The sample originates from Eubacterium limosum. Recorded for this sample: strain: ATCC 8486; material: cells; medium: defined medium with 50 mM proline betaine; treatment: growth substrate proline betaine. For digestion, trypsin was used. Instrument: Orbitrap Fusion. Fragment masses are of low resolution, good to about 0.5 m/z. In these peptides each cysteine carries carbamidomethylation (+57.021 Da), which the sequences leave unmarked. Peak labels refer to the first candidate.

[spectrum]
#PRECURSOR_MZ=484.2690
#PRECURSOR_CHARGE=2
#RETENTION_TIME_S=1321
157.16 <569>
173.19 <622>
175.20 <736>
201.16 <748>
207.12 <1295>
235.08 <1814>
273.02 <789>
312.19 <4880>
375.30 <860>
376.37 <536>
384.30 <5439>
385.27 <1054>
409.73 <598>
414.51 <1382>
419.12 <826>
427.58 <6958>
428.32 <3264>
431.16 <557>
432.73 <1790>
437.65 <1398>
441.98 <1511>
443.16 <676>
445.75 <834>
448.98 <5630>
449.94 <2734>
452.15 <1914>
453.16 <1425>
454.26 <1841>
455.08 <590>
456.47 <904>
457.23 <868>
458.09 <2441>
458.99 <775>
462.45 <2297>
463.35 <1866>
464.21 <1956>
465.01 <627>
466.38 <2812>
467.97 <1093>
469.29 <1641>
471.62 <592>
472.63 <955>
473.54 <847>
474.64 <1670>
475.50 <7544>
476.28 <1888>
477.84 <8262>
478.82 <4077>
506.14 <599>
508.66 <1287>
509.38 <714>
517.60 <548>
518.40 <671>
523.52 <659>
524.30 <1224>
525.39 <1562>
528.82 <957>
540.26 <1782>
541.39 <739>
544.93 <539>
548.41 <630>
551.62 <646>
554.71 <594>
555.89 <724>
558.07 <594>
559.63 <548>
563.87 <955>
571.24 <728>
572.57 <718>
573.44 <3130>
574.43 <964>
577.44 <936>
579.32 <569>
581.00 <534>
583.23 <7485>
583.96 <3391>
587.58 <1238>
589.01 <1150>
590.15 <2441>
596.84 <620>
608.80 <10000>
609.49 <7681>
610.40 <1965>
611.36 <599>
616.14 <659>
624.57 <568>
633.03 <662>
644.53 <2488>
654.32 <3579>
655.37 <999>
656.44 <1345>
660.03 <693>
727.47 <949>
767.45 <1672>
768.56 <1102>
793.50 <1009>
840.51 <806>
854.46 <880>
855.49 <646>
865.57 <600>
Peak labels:
precursor-H2O 2+	475.50
y7 2+ or y3	427.58
y6 2+	384.30
y2	312.19
y5	654.32
b4	428.32
y4	540.26
y6	767.45
b6	656.44
b5-NH3	524.30
b7	793.50
y5 13C	655.37
y7	854.46
b2	201.16
y1	175.20
a2	173.19
y1-H2O	157.16
Proposed peptide: ISLNLDHR
Match confidence: 0.99
PTMs: none
Calculated mass: 966.5247 Da
Error: -1.3 ppm
Share of listed intensity explained: 25%
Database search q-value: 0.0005
Precursor neutral mass: 966.523 Da
Stretches of unproven order: L5-D6